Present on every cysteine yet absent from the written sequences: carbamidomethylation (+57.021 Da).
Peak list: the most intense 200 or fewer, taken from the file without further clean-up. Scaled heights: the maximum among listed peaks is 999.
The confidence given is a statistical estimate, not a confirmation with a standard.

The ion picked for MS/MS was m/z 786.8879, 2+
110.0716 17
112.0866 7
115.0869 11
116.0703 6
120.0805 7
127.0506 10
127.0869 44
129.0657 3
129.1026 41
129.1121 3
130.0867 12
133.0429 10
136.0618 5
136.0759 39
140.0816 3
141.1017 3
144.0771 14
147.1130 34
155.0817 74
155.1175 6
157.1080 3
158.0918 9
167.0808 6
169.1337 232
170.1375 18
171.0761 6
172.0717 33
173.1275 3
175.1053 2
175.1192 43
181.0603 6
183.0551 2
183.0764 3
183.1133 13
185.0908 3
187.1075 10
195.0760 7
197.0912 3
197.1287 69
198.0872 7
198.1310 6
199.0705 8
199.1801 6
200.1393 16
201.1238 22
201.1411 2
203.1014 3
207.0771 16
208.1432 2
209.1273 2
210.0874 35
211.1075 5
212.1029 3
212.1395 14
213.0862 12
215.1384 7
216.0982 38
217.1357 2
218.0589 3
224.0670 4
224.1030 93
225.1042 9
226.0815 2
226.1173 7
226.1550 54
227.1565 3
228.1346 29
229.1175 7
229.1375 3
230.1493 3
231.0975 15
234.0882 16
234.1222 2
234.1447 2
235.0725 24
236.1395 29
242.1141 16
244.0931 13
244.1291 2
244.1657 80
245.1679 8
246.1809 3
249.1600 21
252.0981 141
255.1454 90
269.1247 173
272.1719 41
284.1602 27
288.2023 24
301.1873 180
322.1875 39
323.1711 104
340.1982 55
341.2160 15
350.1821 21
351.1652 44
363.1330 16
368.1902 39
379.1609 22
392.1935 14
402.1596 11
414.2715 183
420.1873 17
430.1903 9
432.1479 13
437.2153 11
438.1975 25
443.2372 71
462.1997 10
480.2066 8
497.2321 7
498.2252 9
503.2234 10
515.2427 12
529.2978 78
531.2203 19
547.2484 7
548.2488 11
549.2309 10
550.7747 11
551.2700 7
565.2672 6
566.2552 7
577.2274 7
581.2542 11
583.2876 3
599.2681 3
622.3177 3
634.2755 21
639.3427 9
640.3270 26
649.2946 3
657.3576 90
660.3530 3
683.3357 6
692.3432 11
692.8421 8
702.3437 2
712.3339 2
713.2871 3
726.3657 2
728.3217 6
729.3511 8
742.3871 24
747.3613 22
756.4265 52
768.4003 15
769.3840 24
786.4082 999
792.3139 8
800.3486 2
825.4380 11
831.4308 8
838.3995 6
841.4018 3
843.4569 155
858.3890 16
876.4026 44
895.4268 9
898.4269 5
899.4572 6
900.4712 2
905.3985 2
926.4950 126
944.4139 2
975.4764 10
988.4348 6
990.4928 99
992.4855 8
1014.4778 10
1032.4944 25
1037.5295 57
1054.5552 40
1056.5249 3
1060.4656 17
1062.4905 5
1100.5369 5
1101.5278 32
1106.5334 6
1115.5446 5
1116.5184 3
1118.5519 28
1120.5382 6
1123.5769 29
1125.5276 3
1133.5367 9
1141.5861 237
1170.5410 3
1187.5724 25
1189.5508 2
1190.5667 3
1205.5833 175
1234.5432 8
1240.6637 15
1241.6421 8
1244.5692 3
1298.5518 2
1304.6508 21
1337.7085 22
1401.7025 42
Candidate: NGPVSQM(ox)SVQDLGPK (confidence 99%)
Modified residues: oxidation on M7; Source protein: SFRICE_025406 (SFRICE_025406, A0A2H1VNN2); Position in protein: 31-45; Taxon: Spodoptera frugiperda; Precursor neutral mass: 1571.761 Da; Order not fixed by the main ion series: N1-G2
Interpreted peaks: 127.0869 [int. GP-CO] | 129.1026 [y1-H2O] | 130.0867 [y1-NH3] | 144.0771 [a2] | 147.1130 [y1] | 155.0817 [int. GP] | 169.1337 [int. PV-CO] | 170.1375 [int. PV-CO isotope] | 172.0717 [b2] | 187.1075 [int. VS] | 197.1287 [int. PV] | 198.0872 [int. SQ-H2O] | 198.1310 [int. PV isotope] | 200.1393 [int. VQ-CO] | 201.1238 [int. DL-CO] | 201.1411 [int. VQ-CO isotope] | 216.0982 [int. SQ] | 226.1550 [y2-H2O] | 227.1565 [y2-H2O isotope] | 228.1346 [int. VQ] | 229.1175 [int. DL] | 229.1375 [int. VQ isotope] | 235.0725 [int. M(ox)S] | 244.0931 [int. QD] | 244.1657 [y2] | 245.1679 [y2 isotope] | 252.0981 [b3-NH3] | 269.1247 [b3] | 284.1602 [y3-NH3] | 301.1873 [y3] | 340.1982 [a4] | 350.1821 [b4-H2O] | 351.1652 [b4-NH3] | 363.1330 [int. SQM(ox)] | 368.1902 [b4] | 414.2715 [y4] | 430.1903 [int. SVQD] | 437.2153 [b5-H2O] | 438.1975 [b5-NH3] | 462.1997 [int. VSQM(ox)] | 529.2978 [y5] | 550.7747 [y10-H2O²⁺] | 566.2552 [b6-NH3] | 583.2876 [b6] | 639.3427 [y6-H2O] | 640.3270 [y6-NH3] | 657.3576 [y6] | 713.2871 [b7-NH3] | 756.4265 [y7] | 843.4569 [y8] | 926.4950 [y9-CH4SO] | 990.4928 [y9] | 1054.5552 [y10-CH4SO] | 1100.5369 [y10-H2O] | 1101.5278 [y10-NH3] | 1118.5519 [y10] | 1141.5861 [y11-CH4SO] | 1187.5724 [y11-H2O] | 1205.5833 [y11] | 1304.6508 [y12] | 1337.7085 [y13-CH4SO] | 1401.7025 [y13]

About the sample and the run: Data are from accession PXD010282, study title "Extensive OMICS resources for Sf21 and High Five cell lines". The study's record names Spodoptera frugiperda and Trichoplusia ni. Sample details: strain: Sf21; material: cells; extract: tryptic peptides, high pH reversed-phase prefractionated; method: MaxQuant Andromeda peak list, HCD FTMS. Proteins were cut into peptides with trypsin. Charge deconvolution was applied to those fragments whose charge was readable.